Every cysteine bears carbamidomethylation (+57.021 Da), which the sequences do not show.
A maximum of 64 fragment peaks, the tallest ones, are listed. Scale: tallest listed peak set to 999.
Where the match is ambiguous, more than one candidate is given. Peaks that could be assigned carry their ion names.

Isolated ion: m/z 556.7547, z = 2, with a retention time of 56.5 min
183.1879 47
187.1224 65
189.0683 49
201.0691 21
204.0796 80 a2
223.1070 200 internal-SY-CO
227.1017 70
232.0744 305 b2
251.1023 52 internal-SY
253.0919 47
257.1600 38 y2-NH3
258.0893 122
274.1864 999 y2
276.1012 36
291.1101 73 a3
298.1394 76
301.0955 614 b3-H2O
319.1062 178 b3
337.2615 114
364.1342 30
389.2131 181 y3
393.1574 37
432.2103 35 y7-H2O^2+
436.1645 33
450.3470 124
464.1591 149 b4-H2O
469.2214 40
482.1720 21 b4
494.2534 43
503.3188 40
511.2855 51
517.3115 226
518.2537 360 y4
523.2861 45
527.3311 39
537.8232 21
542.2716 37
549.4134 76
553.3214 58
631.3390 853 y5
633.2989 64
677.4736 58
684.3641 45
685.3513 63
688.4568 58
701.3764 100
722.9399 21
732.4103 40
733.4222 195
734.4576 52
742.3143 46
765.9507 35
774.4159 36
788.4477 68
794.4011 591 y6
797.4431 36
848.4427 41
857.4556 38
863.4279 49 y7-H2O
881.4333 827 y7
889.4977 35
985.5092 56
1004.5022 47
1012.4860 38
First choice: (+43.01)-GMSYLEDVR
Conf.: almost certain, 99%
Mods: carbamylation on the N-terminus
Calculated mass: 1111.4968 Da
Precursor error: -1.8 ppm
Intensity explained: 67%
Backbone bonds with an ion: 6 of 8

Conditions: In terms of species, the sample is from Homo sapiens. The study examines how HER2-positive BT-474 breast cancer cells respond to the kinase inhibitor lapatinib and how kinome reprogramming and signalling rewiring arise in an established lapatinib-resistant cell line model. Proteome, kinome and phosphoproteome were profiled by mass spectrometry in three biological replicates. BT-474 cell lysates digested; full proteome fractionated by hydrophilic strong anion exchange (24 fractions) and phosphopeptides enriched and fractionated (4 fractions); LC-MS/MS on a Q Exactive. Protein digestion was performed with trypsin. Which fragmentation method? HCD.